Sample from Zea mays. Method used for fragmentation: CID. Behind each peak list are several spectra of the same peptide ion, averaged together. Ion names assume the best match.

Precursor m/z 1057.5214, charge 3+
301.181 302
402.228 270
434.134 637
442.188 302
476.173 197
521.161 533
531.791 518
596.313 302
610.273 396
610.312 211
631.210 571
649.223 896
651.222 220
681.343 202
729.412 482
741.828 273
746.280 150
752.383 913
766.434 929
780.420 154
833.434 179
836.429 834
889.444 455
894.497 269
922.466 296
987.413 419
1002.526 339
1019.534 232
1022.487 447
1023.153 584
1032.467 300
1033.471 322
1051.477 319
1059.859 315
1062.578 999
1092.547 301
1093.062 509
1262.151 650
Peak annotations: y(3) 301.181; y(4) 402.228; b(3) 434.134; internal-ESQP 442.188; internal-MESQ 476.173; b(4) 521.161; y(12)++ 531.791; y(13)++ 596.313; b(5)-H2O 631.210; b(5) 649.223; b(6) 746.280; y(17)++ 752.383; y(8) 766.434; y(19)++ 836.429; y(10) 894.497; y(21)++ 922.466; b(8) 987.413; y(12) 1062.578; y(25)++ 1092.547; y(25)++ isotope 1093.062
Candidates: {"(ac)-MMESQPLQAPTATAPAPGSAEPAGAPPAVTPGK": "probable"}
Mods: acetylation on the N-terminus; Calculated monoisotopic mass: 3169.5424 Da; Bond coverage: 14 of 32; Order taken from the database: M1-E3, L7-Q8, A9-A12, T13-A14, P15-A16, P17-A20, P22-A23, G24-A25, P26-V29, P31-K33